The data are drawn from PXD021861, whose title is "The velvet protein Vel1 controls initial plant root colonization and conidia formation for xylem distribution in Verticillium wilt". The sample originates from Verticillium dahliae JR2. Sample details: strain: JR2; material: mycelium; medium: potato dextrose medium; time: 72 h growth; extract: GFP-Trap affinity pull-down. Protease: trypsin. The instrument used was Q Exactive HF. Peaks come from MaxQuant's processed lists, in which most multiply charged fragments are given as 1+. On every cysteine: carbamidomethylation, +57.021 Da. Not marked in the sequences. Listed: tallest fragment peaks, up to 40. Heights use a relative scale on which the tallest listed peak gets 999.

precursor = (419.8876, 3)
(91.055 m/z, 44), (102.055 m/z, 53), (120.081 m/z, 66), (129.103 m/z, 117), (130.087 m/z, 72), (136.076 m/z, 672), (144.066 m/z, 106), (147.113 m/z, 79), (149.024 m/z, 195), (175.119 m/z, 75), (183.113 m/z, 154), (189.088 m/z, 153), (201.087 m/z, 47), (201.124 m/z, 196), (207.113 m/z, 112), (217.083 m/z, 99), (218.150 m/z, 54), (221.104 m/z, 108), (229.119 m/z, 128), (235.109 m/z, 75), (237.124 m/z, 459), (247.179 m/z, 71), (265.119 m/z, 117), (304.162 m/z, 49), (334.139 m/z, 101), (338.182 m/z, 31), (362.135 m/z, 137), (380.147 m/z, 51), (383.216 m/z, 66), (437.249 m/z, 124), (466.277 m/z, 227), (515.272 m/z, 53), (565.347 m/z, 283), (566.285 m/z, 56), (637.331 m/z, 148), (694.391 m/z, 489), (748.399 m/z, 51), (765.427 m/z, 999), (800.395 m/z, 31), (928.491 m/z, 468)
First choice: LDTYAEVYRK
ID confidence: near certain
Molecular formula: C57H88N14O18
Matched intensity: 79%
Backbone bonds with an ion: 7 of 9
Protein: 40S ribosomal protein S7 (BJF96_g3315, A0A2J8D313)
Residues: 174-183
Fragment matches: 147.113 [y1], 466.277 [y3], 565.347 [y4], 694.391 [y5], 765.427 [y6], 383.216 [y6++], 928.491 [y7], 515.272 [y8++], 229.119 [b2], 129.103 [y1-H2O], 130.087 [y1-NH3], 748.399 [y6-NH3], 201.124 [a2], 189.088 [internal DT-CO], 201.087 [internal AE], 207.113 [internal YA-CO], 217.083 [internal DT], 235.109 [internal YA], 237.124 [internal TY-CO], 265.119 [internal TY], 362.135 [internal DTY-H2O], 380.147 [internal DTY], 102.055 [immonium E], 136.076 [immonium Y]